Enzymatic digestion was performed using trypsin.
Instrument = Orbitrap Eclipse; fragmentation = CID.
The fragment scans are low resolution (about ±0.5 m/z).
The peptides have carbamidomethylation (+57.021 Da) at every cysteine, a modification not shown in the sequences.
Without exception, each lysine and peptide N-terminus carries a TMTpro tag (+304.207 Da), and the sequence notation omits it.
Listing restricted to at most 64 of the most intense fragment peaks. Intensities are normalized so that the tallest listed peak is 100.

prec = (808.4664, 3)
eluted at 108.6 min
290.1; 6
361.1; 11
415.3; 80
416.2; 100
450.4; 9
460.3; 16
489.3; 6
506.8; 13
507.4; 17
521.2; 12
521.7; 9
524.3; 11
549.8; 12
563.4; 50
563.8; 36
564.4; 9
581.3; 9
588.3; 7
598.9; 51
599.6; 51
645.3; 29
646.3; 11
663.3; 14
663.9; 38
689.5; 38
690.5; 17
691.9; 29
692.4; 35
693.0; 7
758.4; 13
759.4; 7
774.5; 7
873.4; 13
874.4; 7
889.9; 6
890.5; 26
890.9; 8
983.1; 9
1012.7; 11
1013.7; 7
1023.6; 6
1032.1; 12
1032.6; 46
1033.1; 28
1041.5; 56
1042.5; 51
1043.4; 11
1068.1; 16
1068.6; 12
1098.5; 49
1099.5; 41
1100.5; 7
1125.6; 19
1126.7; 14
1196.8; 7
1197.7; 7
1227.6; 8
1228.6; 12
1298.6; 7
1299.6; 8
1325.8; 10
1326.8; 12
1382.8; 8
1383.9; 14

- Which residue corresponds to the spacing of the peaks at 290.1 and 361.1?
  Subtraction gives 71.0, which matches the residue mass of alanine (A) (71.0).

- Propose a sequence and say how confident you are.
  ALSILPLLAEGPADLGQVADR (prob. 0.99)

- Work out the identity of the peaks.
  - y2, 290.1
- y3, 361.1
- b6^2, 450.4
- y4, 460.3
- b2, 489.3
- b7^2, 506.8
- y10^2, 521.2
- y11^2, 549.8
- b8^2, 563.4
- y5, 588.3
- b9^2, 598.9
- y6, 645.3
- y6 M+1, 646.3
- b10^2, 663.3
- b4, 689.5
- b4 M+1, 690.5
- b11^2, 692.4
- y7, 758.4
- y7 M+1, 759.4
- a5, 774.5
- y8, 873.4
- y8 M+1, 874.4
- b15^2, 890.5
- b7, 1012.7
- b7 M+1, 1013.7
- b18^2, 1032.6
- y10, 1041.5
- b19^2, 1068.1
- y11, 1098.5
- y11 M+1, 1099.5
- b8 or b20^2, 1125.6
- b9, 1196.8
- y12, 1227.6
- y13, 1298.6
- b10, 1325.8
- b11, 1382.8